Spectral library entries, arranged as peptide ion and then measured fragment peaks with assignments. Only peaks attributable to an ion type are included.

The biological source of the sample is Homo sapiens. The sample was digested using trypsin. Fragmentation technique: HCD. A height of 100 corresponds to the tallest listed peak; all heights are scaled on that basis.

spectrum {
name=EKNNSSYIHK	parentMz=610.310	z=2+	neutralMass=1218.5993
#MZ;Int.;ion
110.0724;37;immonium H
129.1032;100;y1-H2O
130.0868;17;y1-NH3
147.1137;25;y1
240.1357;51;b2-H2O
266.1624;42;y2-H2O
284.1742;34;y2
354.1799;5;b3-H2O
372.1929;4;b3
397.2614;5;y3
647.3595;13;y5
734.3875;20;y6
848.4291;6;y7
945.4559;16;y8-NH3
962.4755;31;y8
1055.4863;4;b9-H2O
}
How sure: high

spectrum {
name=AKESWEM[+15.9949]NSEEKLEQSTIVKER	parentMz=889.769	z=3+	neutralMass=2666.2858
#MZ;Int.;ion
159.0916;23;immonium W
175.1188;47;y1
200.1392;66;b2
304.1619;14;y2
311.1711;28;b3-H2O
329.1815;45;b3
416.2143;15;b4
432.2565;32;y3
531.3249;41;y4
574.3010;15;a5
602.2955;14;b5
644.4062;23;y5
665.8890;17;y11++
666.3927;21;y11++ iso1
730.4127;11;y12++
730.9141;12;y12++ iso1
731.3419;12;b6
745.4561;39;y6
832.4884;78;y7
838.4504;13;y14++
868.4374;20;prec-CH4SO+++
895.4722;25;y15++
936.9944;14;y16-CH4SO++
943.5189;22;y8-NH3
960.5474;72;y8
968.9823;12;y16++
992.4184;12;b8
1071.5858;12;y9-H2O
1089.5890;100;y9
1126.5536;14;y18++
1138.0627;39;y19-CH4SO++
1170.0771;21;y19++
1202.5822;16;y20-CH4SO++
1202.6809;70;y10
1226.0813;25;y20-NH3++
1234.5854;30;y20++
1330.7795;16;y11
1337.5432;15;b11
1459.8264;19;y12
1588.8602;11;y13
1675.9041;11;y14
}
How sure: high

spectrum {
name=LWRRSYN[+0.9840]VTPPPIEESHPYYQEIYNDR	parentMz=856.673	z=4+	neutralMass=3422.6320
#MZ;Int.;ion
110.0740;4;immonium H
136.0783;6;immonium Y
175.1221;12;y1
187.1111;24;N[+0.9840]V-CO internal
195.1163;6;PP internal
215.1064;14;N[+0.9840]V internal
489.2455;13;b7++
538.7829;13;b8++
566.2915;5;PPIEE internal
567.2590;9;y4
580.3012;4;b9-H2O++
580.7971;10;b9-NH3++
589.3063;18;b9++
637.8336;4;b10++
680.3459;8;y5
680.8246;18;y10++
684.9918;5;y16+++
693.3328;4;PIEESH internal
717.3454;24;y17+++
717.6786;38;y17+++ iso1
749.6966;67;y18+++
784.3705;3;y12-NH3++
809.3987;8;y6
852.4204;5;prec-NH3++++
852.6735;5;prec-NH3++++ iso1
862.4584;5;b6
921.9188;3;y14++
937.4537;9;y7
977.4855;46;b7
1026.9884;33;y16++
1067.0111;3;y17-NH3++
1075.5148;63;y17++
1100.5240;12;y8
1124.0417;100;y18++
1159.5914;11;b9-H2O
1174.5696;10;y19++
1177.6055;62;b9
1360.6447;32;y10
1497.6947;4;y11
1584.7260;4;y12
2052.9656;3;y16
}
How sure: fairly high
Alternatives: LWRRSYNVTPPPIEESHPYYQEIYNDR selected as M+1 [very low]

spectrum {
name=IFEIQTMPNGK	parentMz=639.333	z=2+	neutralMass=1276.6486
#MZ;Int.;ion
120.0813;31;immonium F
129.1027;2;y1-H2O
204.1345;7;y2
212.1033;6;PN internal
215.1394;7;EI-CO internal
225.1235;4;EI-H2O internal
230.1141;1;QT internal
233.1655;80;a2
242.1513;6;IQ internal
243.1342;3;EI internal
249.1242;5;FE-CO internal
261.1604;62;b2
269.1246;1;PNG internal
277.1190;19;FE internal
301.1518;1;y3-NH3
318.1782;4;y3
343.1463;1;MPN internal
353.1831;4;EIQ-H2O internal
362.2092;4;a3
371.1938;3;EIQ internal
379.1874;1;y7-H2O++
390.2035;49;b3
397.2222;11;y4-H2O
398.2042;14;y4-NH3
415.2310;100;y4
436.2197;4;y8-NH3++
472.2441;3;EIQT internal
475.2948;2;a4
503.2863;4;b4
518.2607;4;FEIQ internal
529.2433;1;y5-NH3
546.2722;17;y5
647.3200;34;y6
757.3695;9;y7-H2O
758.3550;26;y7-NH3
775.3795;27;y7
870.4504;2;y8-H2O
871.4399;3;y8-NH3
888.4630;32;y8
999.4984;6;y9-H2O
1000.4837;6;y9-NH3
1017.5067;39;y9
1164.5746;14;y10
}
How sure: high

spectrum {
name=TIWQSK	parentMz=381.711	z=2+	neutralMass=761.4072
#MZ;Int.;ion
129.1022;4;y1-H2O
130.0863;1;y1-NH3
147.1125;4;y1
159.0915;11;immonium W
187.1439;100;a2
215.1385;9;b2
216.1333;2;y2-H2O
234.1445;17;y2
266.1305;1;y4-NH3++
287.1504;2;WQ-CO internal
315.1445;12;WQ internal
331.1860;2;y5++
344.1923;4;y3-H2O
345.1754;5;y3-NH3
362.2023;5;y3
402.1760;3;WQS internal
530.2701;3;y4-H2O
531.2565;5;y4-NH3
548.2822;71;y4
661.3649;4;y5
}
How sure: high